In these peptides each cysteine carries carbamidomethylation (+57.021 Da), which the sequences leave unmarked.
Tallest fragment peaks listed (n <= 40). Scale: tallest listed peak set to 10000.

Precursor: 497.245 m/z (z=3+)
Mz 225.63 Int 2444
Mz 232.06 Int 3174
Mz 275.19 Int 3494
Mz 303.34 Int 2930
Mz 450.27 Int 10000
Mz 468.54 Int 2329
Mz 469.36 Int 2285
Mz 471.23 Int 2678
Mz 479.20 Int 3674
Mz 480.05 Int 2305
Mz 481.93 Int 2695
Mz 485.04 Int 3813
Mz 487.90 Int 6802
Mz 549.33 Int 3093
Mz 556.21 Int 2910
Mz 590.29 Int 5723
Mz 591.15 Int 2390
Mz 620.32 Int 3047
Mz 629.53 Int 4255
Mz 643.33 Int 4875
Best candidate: GFYGPGGAYAVFAGR (99%)
Modifications: none | Chemical formula: C71H96N18O18 | Backbone bonds with an ion: 7 of 14 | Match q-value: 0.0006 | Order not fixed by the main ion series: G1-F2, Y3-P5, G6-Y9, G14-R15
Assigned peaks:
Mz 225.63 Int 2444 = y4++
Mz 232.06 Int 3174 = y2
Mz 275.19 Int 3494 = y5++
Mz 303.34 Int 2930 = y3
Mz 450.27 Int 10000 = y4
Mz 468.54 Int 2329 = n/a
Mz 469.36 Int 2285 = n/a
Mz 471.23 Int 2678 = b10++
Mz 479.20 Int 3674 = n/a
Mz 480.05 Int 2305 = n/a
Mz 481.93 Int 2695 = n/a
Mz 485.04 Int 3813 = y10++
Mz 487.90 Int 6802 = n/a
Mz 549.33 Int 3093 = y5
Mz 556.21 Int 2910 = n/a
Mz 590.29 Int 5723 = n/a
Mz 591.15 Int 2390 = n/a
Mz 620.32 Int 3047 = y6
Mz 629.53 Int 4255 = n/a
Mz 643.33 Int 4875 = y13++

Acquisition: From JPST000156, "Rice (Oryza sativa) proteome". The sample derives from Oryza sativa. Sample details: material: undifferentiated cultured cells; extract: tryptic digest. Enzyme: trypsin. Spectra from LTQ Orbitrap. The fragment scans are low resolution (about ±0.5 m/z).